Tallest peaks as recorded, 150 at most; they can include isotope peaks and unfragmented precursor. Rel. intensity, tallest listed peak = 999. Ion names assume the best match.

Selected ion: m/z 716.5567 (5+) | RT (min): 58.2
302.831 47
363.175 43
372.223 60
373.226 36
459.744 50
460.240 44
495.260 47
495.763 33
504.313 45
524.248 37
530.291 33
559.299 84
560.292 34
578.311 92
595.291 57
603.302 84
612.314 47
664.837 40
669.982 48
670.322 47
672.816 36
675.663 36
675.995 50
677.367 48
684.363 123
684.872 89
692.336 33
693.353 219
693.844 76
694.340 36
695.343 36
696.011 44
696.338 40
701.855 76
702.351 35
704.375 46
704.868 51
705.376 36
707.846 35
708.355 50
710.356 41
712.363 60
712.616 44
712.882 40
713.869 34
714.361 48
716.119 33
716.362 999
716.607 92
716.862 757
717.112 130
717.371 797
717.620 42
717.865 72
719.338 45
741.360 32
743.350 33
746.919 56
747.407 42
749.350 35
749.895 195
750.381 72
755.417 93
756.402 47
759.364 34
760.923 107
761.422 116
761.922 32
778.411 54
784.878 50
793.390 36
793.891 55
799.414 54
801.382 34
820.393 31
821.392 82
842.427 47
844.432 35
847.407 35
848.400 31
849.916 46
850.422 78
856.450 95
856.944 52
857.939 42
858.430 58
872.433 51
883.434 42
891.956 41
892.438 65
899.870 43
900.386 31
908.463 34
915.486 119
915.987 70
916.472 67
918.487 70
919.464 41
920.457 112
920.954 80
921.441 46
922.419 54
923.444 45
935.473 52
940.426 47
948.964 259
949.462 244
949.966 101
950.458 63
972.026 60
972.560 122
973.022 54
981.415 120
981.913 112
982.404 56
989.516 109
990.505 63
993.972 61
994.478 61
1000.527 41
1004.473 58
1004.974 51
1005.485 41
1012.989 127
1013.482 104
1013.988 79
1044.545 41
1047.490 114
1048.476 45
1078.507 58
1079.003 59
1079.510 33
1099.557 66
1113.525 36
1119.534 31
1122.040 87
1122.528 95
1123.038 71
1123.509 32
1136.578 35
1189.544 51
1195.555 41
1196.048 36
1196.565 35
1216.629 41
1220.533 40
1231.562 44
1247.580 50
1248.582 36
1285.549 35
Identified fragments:
m/z 578.31: y5
m/z 677.37: y6 +V
m/z 778.41: y7 +T
m/z 302.83: y8(3+) +Q
m/z 821.39: y14(2+)
m/z 920.46: y16(2+) +PT
m/z 948.96: y17(2+) +G
m/z 1012.99: y18(2+) +Q
m/z 675.66: y18(3+)
m/z 1078.51: y19(2+) +M
m/z 719.34: y19(3+)
m/z 1122.04: y20(2+) +S
m/z 1195.56: y21(2+) +F
m/z 696.34: y32(5+)
m/z 856.45: b9
m/z 712.36: b14(2+)
m/z 560.29: y5-H2O
m/z 1004.47: y18-NH3(2+)
m/z 1113.53: y20-NH3(2+)
m/z 363.18: internal PGAH
m/z 559.30: internal PGAHPV
m/z 676.00: y18(3+) isotope
m/z 920.95: y16(2+) isotope
m/z 949.46: y17(2+) isotope
m/z 949.97: y17(2+) 2nd isotope
m/z 1004.97: y18-NH3(2+) isotope
m/z 1079.00: y19(2+) isotope
m/z 1079.51: y19(2+) 2nd isotope
m/z 1196.05: y21(2+) isotope
Best hit: TVPGAHPVPVYAFSMQGPTYREEASQTVGSMKR
Probability: 90%
Could also be: none close
Mods: none; Molecular formula: C157H244N44O48S2; Calculated mass: 3577.7446 Da; Precursor mass error: +0.7 ppm; Matched intensity: 19%; Bond coverage: 13 of 32; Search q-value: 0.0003; Taxon: Mus musculus; Measured neutral mass: 3577.747 Da

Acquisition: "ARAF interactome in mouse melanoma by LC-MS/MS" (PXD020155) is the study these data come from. Source species: Mus musculus. Recorded for this sample: strain: NRAS-mutated mouse melanoma cells; material: cultured melanoma cells; medium: HAM F-12 with 10% fetal bovine serum; extract: anti-ARAF immunoprecipitation, on-bead tryptic digest. enzyme=trypsin. Fragmentation by HCD; spectra measured on Q Exactive HF-X.